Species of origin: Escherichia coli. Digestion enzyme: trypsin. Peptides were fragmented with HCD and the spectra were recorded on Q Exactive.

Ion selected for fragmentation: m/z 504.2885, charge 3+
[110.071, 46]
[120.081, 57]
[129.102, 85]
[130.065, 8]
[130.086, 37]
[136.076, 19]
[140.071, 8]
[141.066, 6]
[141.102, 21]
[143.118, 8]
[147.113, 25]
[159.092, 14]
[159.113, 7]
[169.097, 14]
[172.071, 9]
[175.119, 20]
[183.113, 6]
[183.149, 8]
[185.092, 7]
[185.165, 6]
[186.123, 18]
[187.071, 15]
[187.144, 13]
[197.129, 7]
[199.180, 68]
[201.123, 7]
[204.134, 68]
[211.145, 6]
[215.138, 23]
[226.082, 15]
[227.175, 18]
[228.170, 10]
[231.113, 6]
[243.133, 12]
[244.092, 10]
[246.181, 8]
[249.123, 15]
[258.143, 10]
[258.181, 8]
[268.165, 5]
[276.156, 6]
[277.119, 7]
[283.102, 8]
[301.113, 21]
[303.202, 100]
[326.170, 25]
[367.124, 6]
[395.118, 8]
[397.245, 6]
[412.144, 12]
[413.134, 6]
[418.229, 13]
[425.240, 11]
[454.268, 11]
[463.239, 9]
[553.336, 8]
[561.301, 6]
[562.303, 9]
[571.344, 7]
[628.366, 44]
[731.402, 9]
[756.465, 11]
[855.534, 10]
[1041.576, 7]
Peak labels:
* 147.113 = y1
* 246.181 = y2
* 418.229 = y3
* 628.366 = y5
* 756.465 = y6
* 855.534 = y7
* 227.175 = b2
* 129.102 = y1-18
* 130.086 = y1-17
* 228.170 = y2-18
* 199.180 = a2
* 283.102 = int(ENG-18)
* 301.113 = int(ENG)
* 454.268 = int(EVKP)
Peptide matches:
- ILENGEVKPLD(+57.02)VK (prob. 0.70)